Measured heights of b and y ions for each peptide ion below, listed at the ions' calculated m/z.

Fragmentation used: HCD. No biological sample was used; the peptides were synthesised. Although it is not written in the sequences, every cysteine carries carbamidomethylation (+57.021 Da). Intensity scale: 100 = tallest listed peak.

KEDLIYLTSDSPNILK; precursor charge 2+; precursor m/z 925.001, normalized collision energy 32
147.113 25 y1
258.145 30 b2
260.197 41 y2
373.172 45 b3
373.281 13 y3
486.256 51 b4
487.324 4 y4
584.377 65 y5
599.340 71 b5
633.317 2 b11^2
671.409 69 y6
681.843 2 b12^2
738.864 3 b13^2
762.403 38 b6
786.436 14 y7
795.406 4 b14^2
873.468 34 y8
875.487 32 b7
974.515 72 y9
976.535 17 b8
1063.567 3 b9
1087.599 57 y10
1178.594 11 b10
1250.663 100 y11
1265.626 17 b11
1363.747 24 y12
1589.806 5 b14
1591.858 10 y14
1702.890 3 b15
1720.900 4 y15

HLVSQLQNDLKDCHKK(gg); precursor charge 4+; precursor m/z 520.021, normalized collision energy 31
131.081 2 y1^2
251.150 37 b2
261.156 19 y1
283.158 5 b5^2
339.700 7 b6^2
343.674 10 y4^2
350.219 30 b3
389.251 13 y2
401.187 3 y5^2
437.251 18 b4
465.235 6 y6^2
467.230 4 y10^3
521.777 26 y7^2
565.309 100 b5
579.290 28 y8^2
606.309 7 b15^3
636.312 94 y9^2
678.393 29 b6
686.340 11 y4
700.341 45 y10^2
756.883 21 y11^2
801.367 14 y5
864.428 6 y13^2
929.462 8 y6

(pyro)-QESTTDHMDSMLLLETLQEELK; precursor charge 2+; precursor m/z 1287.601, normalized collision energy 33
147.113 36 y1
241.082 10 b2
260.197 68 y2
328.114 3 b3
389.239 32 y3
429.162 6 b4
518.282 59 y4
623.721 4 b11^2
645.236 3 b6
646.341 53 y5
680.263 26 b12^2
736.805 31 b13^2
759.425 36 y6
782.295 100 b7
793.347 16 b14^2
857.869 6 b15^2
860.472 68 y7
908.392 7 b16^2
913.336 40 b8
965.487 30 y16^2
989.515 63 y8
1023.000 4 y17^2
1028.363 59 b9
1073.524 3 y18^2
1093.485 6 b19^2
1102.599 61 y9
1115.395 36 b10
1124.048 3 y19^2
1167.564 6 y20^2
1215.683 43 y10
1246.435 45 b11
1328.767 26 y11
1359.519 89 b12
1459.808 9 y12
1472.603 72 b13
1546.840 22 y13
1585.687 29 b14
1661.867 28 y14
1714.730 19 b15
1792.907 18 y15
1815.778 7 b16
1928.862 3 b17

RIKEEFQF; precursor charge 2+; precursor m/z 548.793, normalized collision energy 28
166.086 28 y1
270.192 26 b2
294.145 30 y2
328.690 17 b5^2
398.287 18 b3
402.224 35 b6^2
441.213 8 y3
466.253 100 b7^2
527.330 22 b4
656.373 72 b5
803.441 96 b6
931.500 27 b7

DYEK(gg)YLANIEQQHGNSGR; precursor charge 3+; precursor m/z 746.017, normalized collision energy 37
175.119 9 y1
232.140 7 y2
279.098 25 b2
314.152 14 y6^2
319.172 12 y3
408.140 6 b3
433.215 19 y4
442.210 3 y8^2
490.237 93 y5
506.731 12 y9^2
563.273 14 y10^2
620.295 17 y11^2
627.296 100 y6
650.278 4 b4
655.813 26 y12^2
712.355 16 y13^2
755.354 45 y7
793.887 11 y14^2
883.413 59 y8
997.463 4 b7
1012.456 85 y9
1125.540 21 y10
1239.583 24 y11
1310.620 30 y12
1423.704 11 y13
1586.767 3 y14

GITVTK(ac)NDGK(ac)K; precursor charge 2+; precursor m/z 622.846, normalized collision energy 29
147.113 29 y1
171.113 21 b2
272.160 33 b3
317.218 3 y2
371.229 2 b4
374.240 14 y3
387.211 2 y6^2
437.735 24 y7^2
472.277 2 b5
487.269 15 y8^2
489.267 7 y4
537.793 10 y9^2
603.310 22 y5
773.415 31 y6
874.463 100 y7
1074.579 29 y9

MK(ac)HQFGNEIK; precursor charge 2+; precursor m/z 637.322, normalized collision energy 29
147.113 37 y1
260.197 35 y2
302.153 39 b2
389.239 2 y3
439.212 35 b3
443.205 6 b7^2
486.749 100 y8^2
503.282 2 y4
507.727 32 b8^2
560.304 21 y5
564.269 2 b9^2
567.271 18 b4
571.801 34 y9^2
707.372 44 y6
714.339 13 b5
771.361 6 b6
835.431 37 y7
885.404 8 b7
972.490 100 y8
1014.446 50 b8
1127.530 20 b9
1142.595 2 y9

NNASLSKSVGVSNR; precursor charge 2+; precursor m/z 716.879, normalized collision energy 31
175.119 7 y1
289.162 8 y2
376.194 49 y3
475.262 12 y4
532.284 78 y5
567.317 7 y11^2
631.352 33 y6
659.857 35 y13^2
715.373 5 b7
718.384 100 y7
802.405 4 b8
901.474 6 b9
1057.564 7 b11
1144.596 3 b12

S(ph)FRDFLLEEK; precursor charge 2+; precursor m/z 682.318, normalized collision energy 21
147.113 9 y1
276.155 25 y2
405.198 6 y3
518.282 3 y4
525.285 12 y8^2
586.202 7 b4
598.819 100 y9^2
778.435 10 y6
893.461 6 y7
959.439 8 b7
1088.481 19 b8
1217.524 9 b9

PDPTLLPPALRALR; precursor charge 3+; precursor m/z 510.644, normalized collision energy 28
175.119 1 y1
213.087 22 b2
411.187 1 b4
447.288 34 y8^2
503.830 24 y9^2
524.271 2 b5
560.372 28 y10^2
610.896 25 y11^2
637.356 1 b6
659.422 100 y12^2
716.935 15 y13^2
893.568 3 y8

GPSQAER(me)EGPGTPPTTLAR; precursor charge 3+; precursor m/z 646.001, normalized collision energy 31
155.081 13 b2
175.119 2 y1
242.114 6 b3
329.698 10 y6^2
370.172 4 b4
378.224 100 y7^2
428.748 2 y8^2
435.209 1 b8^2
441.209 2 b5
460.288 2 y4
463.720 2 b9^2
505.785 3 y10^2
512.246 2 b10^2
540.757 3 b11^2
561.336 5 y5
591.281 9 b12^2
639.807 3 b13^2
658.388 43 y6
683.875 6 y13^2
740.369 2 b7
748.397 21 y14^2
755.441 74 y7
783.915 47 y15^2
847.945 20 y16^2
856.489 5 y8
869.411 7 b8
891.461 50 y17^2
913.510 6 y9
926.433 11 b9
1010.563 4 y10
1067.584 2 y11
1080.507 4 b11
1181.555 23 b12
1196.627 1 y12

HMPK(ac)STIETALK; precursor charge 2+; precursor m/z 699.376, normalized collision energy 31
147.113 8 y1
260.197 7 y2
269.107 93 b2
331.234 3 y3
432.282 6 y4
483.739 2 b8^2
534.263 3 b9^2
536.265 3 b4
561.324 5 y5
565.327 34 y10^2
630.847 11 y11^2
674.408 3 y6
724.345 2 b6
775.456 3 y7
837.429 4 b7
862.488 11 y8
966.471 3 b8
1032.594 4 y9
1067.519 2 b9
1129.646 100 y10
1138.556 6 b10
1251.640 3 b11
1260.687 6 y11

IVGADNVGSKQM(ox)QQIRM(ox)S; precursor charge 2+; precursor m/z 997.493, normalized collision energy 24
409.186 25 y3
669.357 25 b7
769.874 100 y13^2
827.388 12 y14^2
871.454 25 b16^2
891.417 62 y16^2
941.505 12 b10
944.972 38 b17^2
1053.482 12 y8
1325.630 25 y11

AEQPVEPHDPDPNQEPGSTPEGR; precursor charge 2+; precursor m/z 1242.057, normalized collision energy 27
175.119 1 y1
232.140 10 y2
329.146 7 b3
426.198 2 b4
458.236 18 y4
525.267 6 b5
559.283 5 y5
654.309 24 b6
800.390 45 y8
866.880 7 y16^2
888.421 15 b8
915.406 65 y17^2
929.432 7 y9
979.927 10 y18^2
1003.448 51 b9
1057.491 2 y10
1077.988 44 y20^2
1142.017 13 y21^2
1215.528 76 b11
1268.587 100 y12
1480.666 49 y14
1554.682 2 b14
1595.693 6 y15
1683.724 13 b15
1829.805 16 y17